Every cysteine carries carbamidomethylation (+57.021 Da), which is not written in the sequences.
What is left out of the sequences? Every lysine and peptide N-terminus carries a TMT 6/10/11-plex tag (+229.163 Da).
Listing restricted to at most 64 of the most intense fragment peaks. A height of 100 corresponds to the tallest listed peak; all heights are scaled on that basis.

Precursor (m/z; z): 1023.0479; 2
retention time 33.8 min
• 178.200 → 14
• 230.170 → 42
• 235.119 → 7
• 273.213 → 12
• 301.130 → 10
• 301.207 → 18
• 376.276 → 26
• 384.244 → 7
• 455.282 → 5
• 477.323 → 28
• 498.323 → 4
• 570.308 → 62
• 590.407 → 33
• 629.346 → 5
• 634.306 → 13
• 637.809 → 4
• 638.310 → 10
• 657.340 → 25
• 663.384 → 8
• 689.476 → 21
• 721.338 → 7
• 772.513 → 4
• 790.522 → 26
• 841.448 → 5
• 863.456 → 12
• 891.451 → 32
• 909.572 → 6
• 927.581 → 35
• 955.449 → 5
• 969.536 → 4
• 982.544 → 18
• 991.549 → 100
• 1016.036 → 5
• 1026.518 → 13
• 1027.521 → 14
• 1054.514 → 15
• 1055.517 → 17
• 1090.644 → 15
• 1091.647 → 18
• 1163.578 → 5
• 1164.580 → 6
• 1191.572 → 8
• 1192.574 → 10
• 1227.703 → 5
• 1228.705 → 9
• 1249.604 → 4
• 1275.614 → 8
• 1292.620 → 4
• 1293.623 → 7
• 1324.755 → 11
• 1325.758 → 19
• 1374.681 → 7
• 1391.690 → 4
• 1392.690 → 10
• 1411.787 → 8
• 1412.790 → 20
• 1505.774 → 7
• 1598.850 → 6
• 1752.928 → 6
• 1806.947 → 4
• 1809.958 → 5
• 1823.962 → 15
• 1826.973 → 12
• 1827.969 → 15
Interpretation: AM(+15.99)ADSPHYHTVLTK, probability 0.99
Molecular formula: C85[13C]8H147N21[15N]2O26S; Calculated mass: 2044.0817 Da; Precursor mass error: -0.2 ppm; Matched intensity: 58%; Backbone bonds with an ion: 11 of 13; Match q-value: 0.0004; Protein: Cystathionine beta-synthase (Cbs, Q91WT9); Residues: 56-69; Organism: Mus musculus; Residues the ladder does not order: M2-D4
Fragment annotation:
- y1, 376.276
- y2, 477.323
- y3, 590.407
- y4, 689.476
- y5, 790.522
- y6, 927.581
- y7, 1090.644
- y8, 1227.703
- y9, 1324.755
- y10, 1411.787
- b1, 301.207
- b4, 634.306
- b5, 721.338
- b7, 955.449
- y5-H2O, 772.513
- y6-H2O, 909.572
- b2-CH4SO, 384.244
- b3-CH4SO, 455.282
- b4-CH4SO, 570.308
- b5-CH4SO, 657.340
- b7-CH4SO, 891.451
- b8-CH4SO, 1054.514
- b9-CH4SO, 1191.572
- b10-CH4SO, 1292.620
- b11-CH4SO, 1391.690
- a1, 273.213
- tag ion, 230.170
- b8-CH4SO 13C, 1055.517
- y7 13C, 1091.647
- b9-CH4SO 13C, 1192.574
- b10-CH4SO 13C, 1293.623

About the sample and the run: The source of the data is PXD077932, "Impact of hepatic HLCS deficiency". Taxonomy: Mus musculus. Experimental condition: run type: fraction series; material: liver; genotype: Hlcs floxed; time: 24 h fasted; tmt mix: eGFP-injected control and iCre-injected Hlcs liver knockout; fraction: 3. The peptides result from digestion with trypsin. Instrument = Orbitrap Fusion Lumos; fragmentation = HCD.